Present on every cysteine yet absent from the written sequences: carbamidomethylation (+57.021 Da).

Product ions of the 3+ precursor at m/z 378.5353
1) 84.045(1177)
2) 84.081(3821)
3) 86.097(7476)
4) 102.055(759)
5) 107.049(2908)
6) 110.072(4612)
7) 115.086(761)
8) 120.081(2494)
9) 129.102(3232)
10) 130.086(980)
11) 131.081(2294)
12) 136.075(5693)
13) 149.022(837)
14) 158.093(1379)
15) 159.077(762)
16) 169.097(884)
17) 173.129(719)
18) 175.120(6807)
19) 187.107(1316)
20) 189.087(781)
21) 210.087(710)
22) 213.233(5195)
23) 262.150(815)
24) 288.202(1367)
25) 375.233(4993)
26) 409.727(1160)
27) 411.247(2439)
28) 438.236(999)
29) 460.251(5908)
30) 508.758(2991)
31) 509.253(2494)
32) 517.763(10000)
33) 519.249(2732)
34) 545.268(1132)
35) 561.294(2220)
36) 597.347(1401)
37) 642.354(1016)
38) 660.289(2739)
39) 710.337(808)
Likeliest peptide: VDTTRADISR
Confidence in the match: near certain
Mods: none
Formula: C45H80N16O18
Calculated monoisotopic mass: 1132.5836 Da
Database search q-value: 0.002
Neutral mass: 1132.584 Da
Labelled peaks:
m/z 517.763: y(9)++
m/z 86.097: imm L/I
m/z 175.120: y(1)
m/z 460.251: y(8)++
m/z 375.233: y(3)
m/z 508.758: y(9)-H2O++
m/z 509.253: y(9)-NH3++
m/z 561.294: y(5)
m/z 158.093: y(1)-NH3
m/z 187.107: a(2)
m/z 409.727: y(7)++
m/z 262.150: y(2)

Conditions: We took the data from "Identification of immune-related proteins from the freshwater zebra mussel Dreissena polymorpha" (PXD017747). In terms of species, the sample is from Dreissena polymorpha. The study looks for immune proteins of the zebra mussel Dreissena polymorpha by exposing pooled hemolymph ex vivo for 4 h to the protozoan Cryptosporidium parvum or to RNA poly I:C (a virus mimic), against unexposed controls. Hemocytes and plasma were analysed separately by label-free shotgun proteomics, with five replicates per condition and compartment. Proteolysis: trypsin. Tandem mass spectra were obtained on Q Exactive HF.